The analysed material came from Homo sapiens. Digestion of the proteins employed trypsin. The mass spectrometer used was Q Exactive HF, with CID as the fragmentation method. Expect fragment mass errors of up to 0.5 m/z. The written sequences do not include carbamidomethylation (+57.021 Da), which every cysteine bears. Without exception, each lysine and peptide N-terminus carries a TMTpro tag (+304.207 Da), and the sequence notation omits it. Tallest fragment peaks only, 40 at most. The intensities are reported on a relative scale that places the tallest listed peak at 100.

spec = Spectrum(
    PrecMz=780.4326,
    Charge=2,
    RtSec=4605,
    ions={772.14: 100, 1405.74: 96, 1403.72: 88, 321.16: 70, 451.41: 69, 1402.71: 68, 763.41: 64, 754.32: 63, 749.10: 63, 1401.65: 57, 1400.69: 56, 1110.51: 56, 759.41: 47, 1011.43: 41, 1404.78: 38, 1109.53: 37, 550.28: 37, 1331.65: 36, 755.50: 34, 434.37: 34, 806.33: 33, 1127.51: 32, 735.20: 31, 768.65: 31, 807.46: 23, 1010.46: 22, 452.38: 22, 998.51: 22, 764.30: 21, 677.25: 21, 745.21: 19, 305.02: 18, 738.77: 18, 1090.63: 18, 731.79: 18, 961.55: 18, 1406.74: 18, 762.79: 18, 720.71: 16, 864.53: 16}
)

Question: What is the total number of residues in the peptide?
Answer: 8 residues long.

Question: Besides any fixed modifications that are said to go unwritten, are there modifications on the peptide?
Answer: No, there is none to report.

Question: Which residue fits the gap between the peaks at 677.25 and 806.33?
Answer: Observed 129.08, residue mass 129.04, matched to glutamate (E).

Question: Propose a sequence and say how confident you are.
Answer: EENEGFVK
Confidence: high, 98%
Runners-up: none

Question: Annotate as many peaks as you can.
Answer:
- 451.41: y1
- 754.32: y4
- 1109.53: b7
- 550.28: y2
- 755.50: y4 M+1
- 434.37: b1
- 806.33: b4
- 1010.46: b6
- 452.38: y1 M+1
- 677.25: b3

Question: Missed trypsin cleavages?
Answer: Zero missed sites.

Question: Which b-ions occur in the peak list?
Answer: b1, b3, b4, b6 and b7.

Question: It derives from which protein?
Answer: C-Jun-amino-terminal kinase-interacting protein 4 (SPAG9, O60271), residues 296 to 303.